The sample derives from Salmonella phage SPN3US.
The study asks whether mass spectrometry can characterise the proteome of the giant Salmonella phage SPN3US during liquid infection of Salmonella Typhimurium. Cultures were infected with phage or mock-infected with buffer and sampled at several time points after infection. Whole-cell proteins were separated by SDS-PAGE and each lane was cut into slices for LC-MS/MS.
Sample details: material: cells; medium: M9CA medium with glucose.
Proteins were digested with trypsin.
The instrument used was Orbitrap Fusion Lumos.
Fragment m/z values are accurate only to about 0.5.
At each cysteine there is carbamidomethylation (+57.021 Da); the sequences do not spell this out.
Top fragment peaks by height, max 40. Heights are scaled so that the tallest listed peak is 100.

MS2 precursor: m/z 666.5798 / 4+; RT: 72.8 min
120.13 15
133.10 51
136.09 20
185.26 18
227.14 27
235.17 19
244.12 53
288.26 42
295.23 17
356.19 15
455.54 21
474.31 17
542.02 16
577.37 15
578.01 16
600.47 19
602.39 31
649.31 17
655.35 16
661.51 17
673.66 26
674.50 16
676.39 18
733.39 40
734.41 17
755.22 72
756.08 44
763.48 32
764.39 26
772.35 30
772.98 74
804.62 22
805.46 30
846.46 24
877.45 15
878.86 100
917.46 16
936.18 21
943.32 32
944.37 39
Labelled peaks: 676.39 [y6], 763.48 [y7 +S], 673.66 [y12++], 755.22 [y13++ +Y], 804.62 [y14++ +V], 943.32 [b9], 733.39 [b13++], 120.13 [F immonium], 136.09 [Y immonium]
Leading candidate: ARNEQDGGDLVYFQGHISPGIYAR
Certainty: 90%
Formula: C117H175N35O37 | Error: +0.5 ppm | Intensity explained: 24% | Bond coverage: 7 of 23 | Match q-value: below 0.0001 | Precursor neutral mass: 2662.290 Da